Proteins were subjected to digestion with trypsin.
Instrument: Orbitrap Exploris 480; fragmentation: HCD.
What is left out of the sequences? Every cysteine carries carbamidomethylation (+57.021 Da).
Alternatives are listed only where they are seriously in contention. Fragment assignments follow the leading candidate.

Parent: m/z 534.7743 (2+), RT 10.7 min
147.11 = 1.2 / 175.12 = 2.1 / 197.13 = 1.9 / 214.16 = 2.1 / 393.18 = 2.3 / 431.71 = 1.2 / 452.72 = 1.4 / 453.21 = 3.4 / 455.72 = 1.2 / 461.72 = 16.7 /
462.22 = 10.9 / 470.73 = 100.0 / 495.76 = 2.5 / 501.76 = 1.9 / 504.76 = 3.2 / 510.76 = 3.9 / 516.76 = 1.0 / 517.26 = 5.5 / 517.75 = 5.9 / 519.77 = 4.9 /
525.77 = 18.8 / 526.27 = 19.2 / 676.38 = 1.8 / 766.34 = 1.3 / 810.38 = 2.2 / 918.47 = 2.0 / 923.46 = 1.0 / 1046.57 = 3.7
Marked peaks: y1 +K = 147.11, y6 = 676.38, b3 +QLE[Cation:Na] = 393.18, b7 = 766.34, b8++ +R = 461.72, y7-NH3 = 810.38, y8-NH3 = 923.46, b8-H2O++ = 452.72, b8-NH3++ = 453.21, a2 = 214.16, p-H2O++ = 525.77, p-NH3++ = 526.27
Candidate sequences:
* QLESSQARK with a sodium ion in place of a proton (+21.982 Da) (unlocalised) 25%